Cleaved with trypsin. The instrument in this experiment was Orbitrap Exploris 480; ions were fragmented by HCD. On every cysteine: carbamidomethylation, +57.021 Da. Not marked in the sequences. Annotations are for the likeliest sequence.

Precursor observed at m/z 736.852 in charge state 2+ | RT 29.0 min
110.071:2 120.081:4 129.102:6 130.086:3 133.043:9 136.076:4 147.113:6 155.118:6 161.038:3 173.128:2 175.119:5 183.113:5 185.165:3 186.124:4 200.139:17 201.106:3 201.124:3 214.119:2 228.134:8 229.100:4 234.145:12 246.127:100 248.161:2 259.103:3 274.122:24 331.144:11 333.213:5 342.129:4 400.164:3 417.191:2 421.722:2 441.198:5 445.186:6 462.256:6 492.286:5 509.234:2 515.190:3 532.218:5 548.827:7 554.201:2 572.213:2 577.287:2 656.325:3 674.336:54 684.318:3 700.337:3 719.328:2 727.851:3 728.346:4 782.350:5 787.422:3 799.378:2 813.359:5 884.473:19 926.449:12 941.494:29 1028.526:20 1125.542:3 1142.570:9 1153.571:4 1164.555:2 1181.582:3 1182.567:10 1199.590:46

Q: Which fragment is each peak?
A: 147.113 y1 +K, 234.145 y2 +S, 333.213 y3 +V, 462.256 y4 +E, 577.287 y5 +D, 674.336 y6 +P, 787.422 y7 +L, 884.473 y8 +P, 941.494 y9 +G, 1028.526 y10 +S, 1142.570 y11 +N, 1199.590 y12 +G, 274.122 b2 +CI, 331.144 b3 +G, 445.186 b4 +N, 532.218 b5 +S, 799.378 b8 +GPL, 129.102 y1-H2O, 130.086 y1-NH3, 656.325 y6-H2O, 1125.542 y11-NH3, 1181.582 y12-H2O, 1182.567 y12-NH3, 515.190 b5-NH3, 572.213 b6-NH3, 782.350 b8-NH3, 133.043 a1, 246.127 a2, 417.191 a4, 727.851 p-H2O++, 728.346 p-NH3++, 259.103 int(GNS), 342.129 int(PDE), 441.198 int(PDEV)

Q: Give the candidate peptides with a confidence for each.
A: CIGNSGPLPDEVSK (confidence 90%)

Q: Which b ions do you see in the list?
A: b2, b3, b4, b5 and b8.

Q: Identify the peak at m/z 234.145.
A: The annotation at m/z 234.145 is y2, which stands for the last 2 residues (SK), charge 1+.

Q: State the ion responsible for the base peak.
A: The signal at m/z 246.127 is annotated a2: the first 2 residues (CI), charge 1+, minus CO.

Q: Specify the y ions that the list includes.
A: y1, y2, y3, y4, y5, y6, y7, y8, y9, y10, y11 and y12.